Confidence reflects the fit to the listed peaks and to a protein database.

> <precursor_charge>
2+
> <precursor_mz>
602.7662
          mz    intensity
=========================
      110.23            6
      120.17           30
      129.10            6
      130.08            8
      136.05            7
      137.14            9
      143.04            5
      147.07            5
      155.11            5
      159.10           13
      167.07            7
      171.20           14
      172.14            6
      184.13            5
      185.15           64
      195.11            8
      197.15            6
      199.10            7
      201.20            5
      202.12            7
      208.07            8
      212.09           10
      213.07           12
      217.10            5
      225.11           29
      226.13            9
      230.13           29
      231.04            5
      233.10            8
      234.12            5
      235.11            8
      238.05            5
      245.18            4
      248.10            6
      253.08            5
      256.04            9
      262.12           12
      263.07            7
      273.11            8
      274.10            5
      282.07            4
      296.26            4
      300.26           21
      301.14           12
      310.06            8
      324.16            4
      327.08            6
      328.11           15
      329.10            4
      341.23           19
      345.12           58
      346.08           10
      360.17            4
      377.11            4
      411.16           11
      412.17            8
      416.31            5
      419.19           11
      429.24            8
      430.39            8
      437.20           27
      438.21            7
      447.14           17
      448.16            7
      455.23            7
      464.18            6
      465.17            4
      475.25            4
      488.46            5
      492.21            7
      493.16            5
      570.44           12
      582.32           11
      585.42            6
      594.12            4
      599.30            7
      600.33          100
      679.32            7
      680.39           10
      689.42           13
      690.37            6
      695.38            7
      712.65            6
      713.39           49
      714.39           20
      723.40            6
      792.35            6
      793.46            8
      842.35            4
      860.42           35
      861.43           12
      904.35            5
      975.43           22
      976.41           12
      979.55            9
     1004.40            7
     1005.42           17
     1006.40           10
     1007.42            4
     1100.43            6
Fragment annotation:
m/z 185.15: y1+ +R[Label:13C(6)15N(4)]
m/z 300.26: y2+ +D
m/z 437.20: y3+ +H
m/z 600.33: y4+ +Y
m/z 713.39: y5+ +I
m/z 860.42: y6+ +F
m/z 975.43: y7+ +D
m/z 230.13: b2+ +DN
m/z 345.12: b3+ +D
m/z 492.21: b4+ +F
m/z 419.19: y3-H2O+
m/z 582.32: y4-H2O+
m/z 695.38: y5-H2O+
m/z 842.35: y6-H2O+
m/z 212.09: b2-H2O+
m/z 213.07: b2-NH3+
m/z 327.08: b3-H2O+
m/z 328.11: b3-NH3+
m/z 475.25: b4-NH3+
m/z 202.12: a2+
m/z 464.18: a4+
m/z 110.23: imm(H)
m/z 120.17: imm(F)
m/z 136.05: imm(Y)
m/z 438.21: y3+ isotope
m/z 714.39: y5+ isotope
m/z 861.43: y6+ isotope
m/z 976.41: y7+ isotope
Best hit: DNDFIYHDR[Label:13C(6)15N(4)]
Est. probability: 99%
Modified residues: a heavy SILAC label on R9; Chemical formula: C46[13C]6H71N11[15N]4O18; Theoretical neutral mass: 1203.5184 Da; Mass error: -0.5 ppm; Intensity explained: 52%; Bonds covered: 7 of 8; Species: Homo sapiens; Precursor neutral mass: 1203.518 Da; Order not shown by the fragments: D1-N2

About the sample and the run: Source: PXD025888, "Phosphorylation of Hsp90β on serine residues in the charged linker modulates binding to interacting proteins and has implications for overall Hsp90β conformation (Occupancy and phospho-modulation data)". Sampled organism(s): Homo sapiens. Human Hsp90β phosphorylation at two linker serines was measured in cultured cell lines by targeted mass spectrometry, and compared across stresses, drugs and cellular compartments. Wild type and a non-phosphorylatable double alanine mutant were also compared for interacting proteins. Acquisition was done on Orbitrap Fusion. Fragment masses are of low resolution, good to about 0.5 m/z.